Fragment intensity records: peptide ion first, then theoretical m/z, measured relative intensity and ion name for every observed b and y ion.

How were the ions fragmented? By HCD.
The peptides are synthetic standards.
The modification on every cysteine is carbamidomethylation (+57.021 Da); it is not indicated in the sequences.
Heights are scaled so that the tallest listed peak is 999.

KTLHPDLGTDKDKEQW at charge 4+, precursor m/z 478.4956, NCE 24
477.897 999 y12^3
205.097 300 y1
480.293 300 b4
594.960 250 y15^3
417.211 175 y6^2
539.780 125 b10^2
569.628 100 b15^3
705.320 100 y5
716.341 100 y12^2
240.650 50 b4^2
403.232 50 b7^2
523.583 50 y13^3
561.278 50 y14^3
610.301 50 y10^2
346.690 25 b6^2
482.267 25 b9^2
553.759 25 y9^2
667.815 25 y11^2

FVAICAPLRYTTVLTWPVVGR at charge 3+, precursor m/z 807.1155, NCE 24
527.330 999 y5
995.535 929 b17^2
995.041 829 y17^2
1087.101 719 y19^2
814.457 689 y7
713.409 589 y6
318.181 420 b3
247.144 380 b2
927.541 310 y8
1051.583 300 y18^2
915.025 280 y16^2
879.507 270 y15^2
746.903 150 b13^2
431.265 140 b4
697.368 110 b12^2
853.969 110 b15^2
1026.609 90 y9
264.169 80 y5^2
357.208 80 y6^2
803.445 80 b14^2
1127.657 70 y10
646.845 60 b11^2
662.333 60 b6
232.140 50 y2
591.296 50 b5
1393.730 50 b12
1492.798 50 b13
430.277 40 y4
596.321 40 b10^2
1292.682 40 b11
407.732 30 y7^2
464.274 30 y8^2
774.438 30 y13^2
872.470 30 b8
1028.571 30 b9
1136.635 30 y20^2
1605.882 30 b14
1706.930 30 b15
175.119 20 y1
331.209 20 y3
514.789 20 b9^2
947.008 20 b16^2
1228.705 20 y11
696.388 10 y12^2
1191.634 10 b10

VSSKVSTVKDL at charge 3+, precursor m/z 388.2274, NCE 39
375.224 999 y3
402.235 569 b4
187.108 290 b2
132.102 280 y1
247.129 270 y2
662.372 180 y6
474.292 130 y4
761.440 80 y7
501.303 60 b5
575.340 60 y5
689.383 40 b7
381.224 30 y7^2
889.535 30 y8

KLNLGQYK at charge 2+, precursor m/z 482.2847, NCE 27
722.383 999 y6
835.467 949 y7
495.256 310 y4
608.340 210 y5
147.113 200 y1
310.176 170 y2
654.393 140 b6
817.457 130 b7
242.186 110 b2
469.313 50 b4
356.229 40 b3
438.235 30 y3
526.335 20 b5

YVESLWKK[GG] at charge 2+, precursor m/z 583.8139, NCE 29
904.489 999 y6
263.139 519 b2
775.446 420 y5
575.330 400 y3
389.251 300 y2
261.156 150 y1
688.414 140 y4
1003.557 100 y7
392.182 90 b3
479.214 50 b4
502.282 20 y7^2
452.748 10 y6^2
778.377 10 b6